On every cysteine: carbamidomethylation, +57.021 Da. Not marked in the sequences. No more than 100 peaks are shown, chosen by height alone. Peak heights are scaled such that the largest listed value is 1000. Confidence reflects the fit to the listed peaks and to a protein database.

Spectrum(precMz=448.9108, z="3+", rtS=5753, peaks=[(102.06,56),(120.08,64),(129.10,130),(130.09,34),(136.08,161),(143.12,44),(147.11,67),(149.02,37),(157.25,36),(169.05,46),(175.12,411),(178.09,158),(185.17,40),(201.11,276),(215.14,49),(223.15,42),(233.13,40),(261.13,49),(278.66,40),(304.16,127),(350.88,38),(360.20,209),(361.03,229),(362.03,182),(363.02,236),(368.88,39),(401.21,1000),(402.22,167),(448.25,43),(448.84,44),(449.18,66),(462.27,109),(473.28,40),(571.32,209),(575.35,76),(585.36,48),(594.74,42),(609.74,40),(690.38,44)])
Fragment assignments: y1 = 175.12, y2 = 304.16, y3 = 401.21, y3^2 = 201.11, y5 = 571.32, b3 = 360.20, b4 = 473.28, a2 = 185.17, int(IT) = 215.14, int(IM(ox)-CO) = 233.13, int(IM(ox)) = 261.13, imm(E) = 102.06, y3 13C = 402.22
Best match: VIM(ox)ITAEGIPER (confident)
PTMs: oxidation on M3
Calculated monoisotopic mass: 1343.7119 Da
Mass error: -1.0 ppm
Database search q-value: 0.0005
Protein: ATP-citrate synthase (ATP-citrate (Pro-S-)-lyase) (NAMH_0714, B9L917)
Residues: 106-117

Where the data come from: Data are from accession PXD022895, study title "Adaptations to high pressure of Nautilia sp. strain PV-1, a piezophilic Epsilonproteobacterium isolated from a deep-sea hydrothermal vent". The sample comes from Nautilia sp. PV-1. The sample: strain: PV-1; material: cells; genome: NZ_CP026530. Proteolysis: trypsin. Acquisition instrument: Q Exactive HF.